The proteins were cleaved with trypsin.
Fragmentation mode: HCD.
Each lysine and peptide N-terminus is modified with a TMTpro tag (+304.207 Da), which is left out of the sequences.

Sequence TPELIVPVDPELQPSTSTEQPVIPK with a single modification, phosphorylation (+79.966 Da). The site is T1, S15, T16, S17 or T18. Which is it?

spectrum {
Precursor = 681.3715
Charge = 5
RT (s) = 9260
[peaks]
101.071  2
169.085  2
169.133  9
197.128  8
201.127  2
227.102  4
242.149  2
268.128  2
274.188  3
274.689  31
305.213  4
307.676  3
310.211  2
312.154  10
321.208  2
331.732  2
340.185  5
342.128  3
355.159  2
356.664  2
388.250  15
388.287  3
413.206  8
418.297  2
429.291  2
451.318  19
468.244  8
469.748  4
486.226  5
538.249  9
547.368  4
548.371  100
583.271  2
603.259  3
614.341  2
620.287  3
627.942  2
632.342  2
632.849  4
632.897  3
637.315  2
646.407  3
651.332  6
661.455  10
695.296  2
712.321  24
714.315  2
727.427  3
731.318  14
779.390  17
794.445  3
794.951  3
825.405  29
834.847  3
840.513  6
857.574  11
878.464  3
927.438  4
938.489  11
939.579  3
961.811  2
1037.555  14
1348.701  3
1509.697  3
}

Site = T1; peptide = T[+79.9663]PELIVPVDPELQPSTSTEQPVIPK. It is T1, and not S15, that fits b_3 at 712.321, b_4 at 825.405 and b_6 at 1037.555. T1 accounts for b_3 at 712.321, b_4 at 825.405 and b_6 at 1037.555, which T16 cannot do. Fits T1, not S17: b_3 at 712.321, b_4 at 825.405 and b_6 at 1037.555.

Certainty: 0.99
Assigned peaks:
m/z 548.371: y_2
m/z 274.689: y_2++
m/z 825.405: b_4
m/z 712.321: b_3
m/z 451.318: y_1
m/z 1037.555: b_6
m/z 938.489: b_5
m/z 857.574: y_5
m/z 661.455: y_3
m/z 312.154: internal-PVD
m/z 538.249: internal-PVDPE
m/z 169.133: internal-VP-CO
m/z 468.244: internal-PELQ
m/z 197.128: internal-VP
m/z 651.332: internal-PVDPEL
m/z 840.513: b_5-H3PO4
m/z 486.226: b_1
m/z 340.185: internal-PEL
m/z 227.102: internal-PE
m/z 305.213: whole tag
m/z 794.951: y_12++ M+1
m/z 727.427: b_4-H3PO4
m/z 603.259: internal-PSTSTE
m/z 342.128: internal-DPE
m/z 1348.701: b_9
m/z 939.579: b_6-H3PO4
m/z 794.445: y_12++
m/z 614.341: b_3-H3PO4
m/z 310.211: internal-IVP
m/z 101.071: immonium Q
m/z 429.291: y_5++
m/z 242.149: internal-LQ
m/z 355.159: internal-EQP